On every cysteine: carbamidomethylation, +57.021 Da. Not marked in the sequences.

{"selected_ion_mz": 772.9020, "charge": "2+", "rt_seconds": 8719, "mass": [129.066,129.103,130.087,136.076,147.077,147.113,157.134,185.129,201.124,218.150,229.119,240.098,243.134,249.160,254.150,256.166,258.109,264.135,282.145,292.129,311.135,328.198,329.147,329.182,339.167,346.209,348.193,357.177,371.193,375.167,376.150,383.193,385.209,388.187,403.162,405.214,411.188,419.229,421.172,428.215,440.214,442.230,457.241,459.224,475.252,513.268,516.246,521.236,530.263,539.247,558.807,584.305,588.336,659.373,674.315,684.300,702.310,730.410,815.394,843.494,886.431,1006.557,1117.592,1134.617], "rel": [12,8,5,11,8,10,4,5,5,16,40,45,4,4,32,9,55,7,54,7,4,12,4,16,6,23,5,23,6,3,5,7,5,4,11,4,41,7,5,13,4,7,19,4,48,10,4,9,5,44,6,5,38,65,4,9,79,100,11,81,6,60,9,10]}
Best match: (pyro)-QAVEQYLAAIEQAK - 99%
Share of listed intensity explained: 94%; Bond coverage: 11 of 13; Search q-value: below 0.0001; Source protein: Alpha-aminoadipic semialdehyde dehydrogenase (aldh7a1, A0A8P4GDB5); Location: 379-392; Protein's organism: Dicentrarchus labrax; Order not shown by the fragments: Q1-V3
What each peak is: 730.410 (y7+), 843.494 (y8+), 702.310 (b6+), 659.373 (y6+), 1006.557 (y9+), 258.109 (internal EQ), 282.145 (b3+), 475.252 (y4+), 240.098 (internal EQ-H2O), 539.247 (b5+), 411.188 (b4+), 229.119 (internal VE), 588.336 (y5+), 254.150 (a3+), 357.177 (internal VEQ), 346.209 (y3+), 457.241 (y4-H2O+), 329.182 (y3-NH3+), 218.150 (y2+), 428.215 (internal AVEQ), 328.198 (y3-H2O+), 136.076 (Y immonium), 815.394 (b7+), 403.162 (internal EQY-H2O), 1134.617 (y10+), 147.113 (y1+), 1117.592 (y10-NH3+), 521.236 (b5-H2O+), 256.166 (internal LAA), 684.300 (b6-H2O+), 129.103 (y1-H2O+), 292.129 (internal QY), 442.230 (internal AIEQ), 264.135 (b3-H2O+), 383.193 (a4+), 419.229 (internal YLAA), 558.807 (y10-H2O++), 339.167 (internal VEQ-H2O), 371.193 (internal IEQ), 886.431 (b8+), 185.129 (internal LA), 201.124 (y2-NH3+), 130.087 (y1-NH3+), 421.172 (internal EQY), 385.209 (internal AAIE), 348.193 (internal YLA), 405.214 (internal QYL), 674.315 (a6+), 243.134 (internal IE), 311.135 (internal EQA-H2O), 329.147 (internal EQA), 157.134 (internal LA-CO)

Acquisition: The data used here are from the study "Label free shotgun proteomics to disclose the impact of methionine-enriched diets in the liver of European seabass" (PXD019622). This sample is of Dicentrarchus labrax origin. Sample conditions: material: liver; time: 85 days of feeding. Peptides were produced with trypsin as the protease. Measurements were performed with Q Exactive as the instrument.